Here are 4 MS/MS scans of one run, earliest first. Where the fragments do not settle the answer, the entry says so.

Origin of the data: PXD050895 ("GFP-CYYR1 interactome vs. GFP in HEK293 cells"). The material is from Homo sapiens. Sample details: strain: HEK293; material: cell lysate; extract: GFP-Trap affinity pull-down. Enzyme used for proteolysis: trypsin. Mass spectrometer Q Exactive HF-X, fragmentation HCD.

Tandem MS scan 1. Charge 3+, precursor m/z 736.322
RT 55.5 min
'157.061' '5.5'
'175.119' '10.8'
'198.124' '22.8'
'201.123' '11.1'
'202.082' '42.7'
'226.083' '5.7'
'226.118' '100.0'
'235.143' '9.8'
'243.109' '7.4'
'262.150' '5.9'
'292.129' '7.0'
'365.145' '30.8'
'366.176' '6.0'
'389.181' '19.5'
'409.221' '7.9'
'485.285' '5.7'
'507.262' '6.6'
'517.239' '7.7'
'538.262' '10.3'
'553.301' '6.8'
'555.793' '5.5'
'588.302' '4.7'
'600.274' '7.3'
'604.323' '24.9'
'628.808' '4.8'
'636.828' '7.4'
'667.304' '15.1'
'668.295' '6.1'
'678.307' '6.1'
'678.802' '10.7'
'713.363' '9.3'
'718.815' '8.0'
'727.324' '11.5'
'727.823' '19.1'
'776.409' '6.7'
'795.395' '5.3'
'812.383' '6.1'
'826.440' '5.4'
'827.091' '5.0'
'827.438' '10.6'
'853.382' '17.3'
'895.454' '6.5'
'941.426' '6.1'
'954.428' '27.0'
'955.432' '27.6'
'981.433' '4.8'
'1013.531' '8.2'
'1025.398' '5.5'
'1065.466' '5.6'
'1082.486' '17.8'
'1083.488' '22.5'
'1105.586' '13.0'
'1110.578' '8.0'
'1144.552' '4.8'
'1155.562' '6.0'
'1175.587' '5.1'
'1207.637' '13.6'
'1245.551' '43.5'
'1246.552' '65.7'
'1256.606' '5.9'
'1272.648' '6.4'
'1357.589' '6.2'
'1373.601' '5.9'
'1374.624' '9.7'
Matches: {"NQDDFECVTTLEGHENEVK": 0.90}
Peak assignments:
y7: 812.383
y8: 941.426
y10: 1155.562
y11: 1256.606
y11^2+: 628.808
b2: 243.109
b2-17: 226.083

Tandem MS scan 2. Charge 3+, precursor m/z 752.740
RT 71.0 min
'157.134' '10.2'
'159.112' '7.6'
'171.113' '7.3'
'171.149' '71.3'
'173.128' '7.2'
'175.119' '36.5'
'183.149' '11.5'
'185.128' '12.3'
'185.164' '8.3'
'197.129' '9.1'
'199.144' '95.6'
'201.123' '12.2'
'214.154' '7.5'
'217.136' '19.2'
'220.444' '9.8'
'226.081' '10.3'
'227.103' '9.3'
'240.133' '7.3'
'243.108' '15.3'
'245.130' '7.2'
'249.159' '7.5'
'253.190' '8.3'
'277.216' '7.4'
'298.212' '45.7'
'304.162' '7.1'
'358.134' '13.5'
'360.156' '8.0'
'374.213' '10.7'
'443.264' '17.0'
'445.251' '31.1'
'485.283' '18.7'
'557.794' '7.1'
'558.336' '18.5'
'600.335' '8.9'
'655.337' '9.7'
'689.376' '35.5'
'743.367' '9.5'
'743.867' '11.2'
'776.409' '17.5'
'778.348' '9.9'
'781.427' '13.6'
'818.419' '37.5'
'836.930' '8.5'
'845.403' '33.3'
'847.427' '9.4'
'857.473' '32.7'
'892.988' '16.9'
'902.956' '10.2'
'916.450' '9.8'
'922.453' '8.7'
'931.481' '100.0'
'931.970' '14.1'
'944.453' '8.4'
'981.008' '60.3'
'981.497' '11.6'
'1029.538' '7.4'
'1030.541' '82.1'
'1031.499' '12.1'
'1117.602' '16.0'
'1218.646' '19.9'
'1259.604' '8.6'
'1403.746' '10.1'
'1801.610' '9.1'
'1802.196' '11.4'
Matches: {"EIRDKFPEVIINFPDPAQK": 0.45}
Peak assignments:
y4: 443.264
y6: 655.337
y8: 916.450
y9: 1029.538
b9^2+: 557.794
Probable second peptide in the scan: VVVVGDQSAGKTSVLEMIAQAR, 3+, precursor 753.41. Ions: y1 175.119, b2 199.144, b3 298.212, y3 374.213, y4 445.251, y5 558.336, y6 689.376, y7 818.419, y10 1117.602, y11 1218.646

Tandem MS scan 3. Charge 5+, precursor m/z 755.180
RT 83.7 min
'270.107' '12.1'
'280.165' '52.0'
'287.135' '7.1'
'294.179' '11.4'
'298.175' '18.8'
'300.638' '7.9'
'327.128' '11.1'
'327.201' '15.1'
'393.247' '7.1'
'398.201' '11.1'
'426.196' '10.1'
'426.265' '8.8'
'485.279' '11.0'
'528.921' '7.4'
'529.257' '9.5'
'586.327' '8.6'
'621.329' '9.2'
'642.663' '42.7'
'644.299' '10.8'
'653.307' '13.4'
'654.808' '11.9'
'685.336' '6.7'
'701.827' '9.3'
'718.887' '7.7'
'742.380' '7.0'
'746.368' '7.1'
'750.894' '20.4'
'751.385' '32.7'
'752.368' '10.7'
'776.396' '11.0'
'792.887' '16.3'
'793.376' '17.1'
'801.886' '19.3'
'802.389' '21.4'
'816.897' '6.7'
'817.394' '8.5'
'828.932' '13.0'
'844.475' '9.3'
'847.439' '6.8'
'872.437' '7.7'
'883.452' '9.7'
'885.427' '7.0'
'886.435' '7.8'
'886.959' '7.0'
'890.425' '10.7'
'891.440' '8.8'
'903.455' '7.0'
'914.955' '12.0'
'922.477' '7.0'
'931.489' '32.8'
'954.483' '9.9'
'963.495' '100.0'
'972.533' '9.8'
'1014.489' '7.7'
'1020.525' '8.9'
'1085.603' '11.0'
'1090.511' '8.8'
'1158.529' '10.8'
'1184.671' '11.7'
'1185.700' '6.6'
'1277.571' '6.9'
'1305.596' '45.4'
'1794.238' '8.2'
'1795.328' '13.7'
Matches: {"SQAEDVRVEGSFPVTMLPGDGVGPELM(+15.99)HAVKEVFK": 0.90}
Peak assignments:
y2: 294.179
y3: 393.247
y13^2+: 750.894
y15^2+: 828.932
y16^2+: 886.435
y17^2+: 914.955
y18^2+: 963.495
y18^3+: 642.663
b3: 287.135
b8: 885.427
b9: 1014.489
b11: 1158.529
b12: 1305.596
b12^2+: 653.307
b13^2+: 701.827
b15^2+: 801.886
y13-17^2+: 742.380
y18-64^2+: 931.489
y18-18^2+: 954.483
b3-17: 270.107
b12-18^2+: 644.299
b15-18^2+: 792.887
b15-17^2+: 793.376
int. PVT-18: 280.165
int. PVT: 298.175
int. PGDG: 327.128
int. PGDGV: 426.196
b15^2+ iso1: 802.389

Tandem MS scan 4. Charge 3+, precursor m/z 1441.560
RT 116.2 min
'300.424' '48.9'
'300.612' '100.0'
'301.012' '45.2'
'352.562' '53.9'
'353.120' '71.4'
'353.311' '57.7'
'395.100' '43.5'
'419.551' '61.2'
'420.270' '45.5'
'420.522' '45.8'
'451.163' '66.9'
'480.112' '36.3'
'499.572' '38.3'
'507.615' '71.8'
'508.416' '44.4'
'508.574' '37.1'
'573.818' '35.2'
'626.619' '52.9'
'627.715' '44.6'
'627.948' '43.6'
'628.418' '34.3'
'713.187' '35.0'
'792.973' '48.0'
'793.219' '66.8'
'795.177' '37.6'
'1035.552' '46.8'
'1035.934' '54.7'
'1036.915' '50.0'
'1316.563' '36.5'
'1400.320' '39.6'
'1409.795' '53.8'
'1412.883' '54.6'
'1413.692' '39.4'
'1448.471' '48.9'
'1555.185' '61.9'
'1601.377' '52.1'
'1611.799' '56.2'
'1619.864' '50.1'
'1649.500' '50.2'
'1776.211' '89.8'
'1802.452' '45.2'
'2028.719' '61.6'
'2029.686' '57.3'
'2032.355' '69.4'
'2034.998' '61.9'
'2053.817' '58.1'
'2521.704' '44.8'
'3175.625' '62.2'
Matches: {"CLCYDGFM(+15.99)ASMDMKTCIDVNECDLNSNICM(+15.99)FGECENTK": 0.15, "CLCYDGFMASM(+15.99)DMKTCIDVNECDLNSNICM(+15.99)FGECENTK": 0.10, "CLCYDGFMASMDM(+15.99)KTCIDVNECDLNSNICM(+15.99)FGECENTK": 0.05, "CLCYDGFM(+15.99)ASM(+15.99)DMKTCIDVNECDLNSNICMFGECENTK": 0.05}
Too few site-determining ions to place the modification firmly.
Peak assignments (best match):
y36^2+: 2053.817